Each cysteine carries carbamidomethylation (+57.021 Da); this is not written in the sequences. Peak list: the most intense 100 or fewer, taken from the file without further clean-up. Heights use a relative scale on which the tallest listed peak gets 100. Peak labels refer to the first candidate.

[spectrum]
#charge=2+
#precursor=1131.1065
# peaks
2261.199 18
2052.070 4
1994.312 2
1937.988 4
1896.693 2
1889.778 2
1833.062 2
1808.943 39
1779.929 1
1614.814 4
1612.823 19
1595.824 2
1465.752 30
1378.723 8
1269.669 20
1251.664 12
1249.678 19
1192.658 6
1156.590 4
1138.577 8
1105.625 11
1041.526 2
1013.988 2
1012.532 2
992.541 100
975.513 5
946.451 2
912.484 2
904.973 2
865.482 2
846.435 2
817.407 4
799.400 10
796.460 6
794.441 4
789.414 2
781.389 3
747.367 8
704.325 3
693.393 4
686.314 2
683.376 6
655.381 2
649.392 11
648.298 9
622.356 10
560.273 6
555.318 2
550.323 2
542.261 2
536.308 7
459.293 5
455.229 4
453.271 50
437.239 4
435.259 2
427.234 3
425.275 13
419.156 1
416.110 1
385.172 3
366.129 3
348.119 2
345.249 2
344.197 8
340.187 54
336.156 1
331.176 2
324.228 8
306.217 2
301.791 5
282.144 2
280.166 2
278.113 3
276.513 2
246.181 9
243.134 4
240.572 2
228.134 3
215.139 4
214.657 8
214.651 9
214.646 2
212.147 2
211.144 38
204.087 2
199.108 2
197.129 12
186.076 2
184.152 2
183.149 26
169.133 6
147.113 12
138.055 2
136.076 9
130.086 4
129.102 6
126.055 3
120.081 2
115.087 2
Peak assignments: y1 = 147.113 | y2 = 246.181 | y3 = 345.249 | y4 = 459.293 | y5 = 622.356 | y6 = 693.393 | y7 = 794.441 | y9 = 992.541 | y10 = 1105.625 | y11 = 1192.658 | y12 = 1249.678 | y13 = 1378.723 | y14 = 1465.752 | y15 = 1612.823 | y17 = 1808.943 | y17^2 = 904.973 | y18 = 1937.988 | b2 = 211.144 | b3 = 324.228 | b4 = 453.271 | b5 = 550.323 | b6 = 649.392 | b7 = 796.460 | b9 = 1012.532 | b11 = 1156.590 | b12 = 1269.669 | y1-18 = 129.102 | y1-17 = 130.086 | y9-17 = 975.513 | b3-18 = 306.217 | b4-18 = 435.259 | b8-18 = 865.482 | b11-18 = 1138.577 | b12-18 = 1251.664 | a2 = 183.149 | a4 = 425.275 | prec = 2261.199 | internal PV-28 = 169.133 | internal PV = 197.129 | internal PT = 199.108 | internal IE-28 = 215.139 | internal IE = 243.134 | internal YN = 278.113 | internal TAY = 336.156 | internal IEP = 340.187 | internal PVF = 344.197 | internal PVFSE = 560.273 | internal PTTAYN = 648.298 | immonium F = 120.081 | immonium Y = 136.076 | a2 iso1 = 184.152 | b2 iso1 = 212.147
Candidate peptides:
#1 [+26.0157]-IAIEPVFSEGSIPTTAYNVVK - 75%

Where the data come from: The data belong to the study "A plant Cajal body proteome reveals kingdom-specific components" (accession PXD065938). The sample was taken from Nicotiana benthamiana. Sample conditions: material: leaf; extract: streptavidin-enriched biotinylated proteins; treatment: biotin labelling; method: Q Exactive HF, top7; pooled peak list. Digestion: trypsin. Charge deconvolution was applied to those fragments whose charge was readable.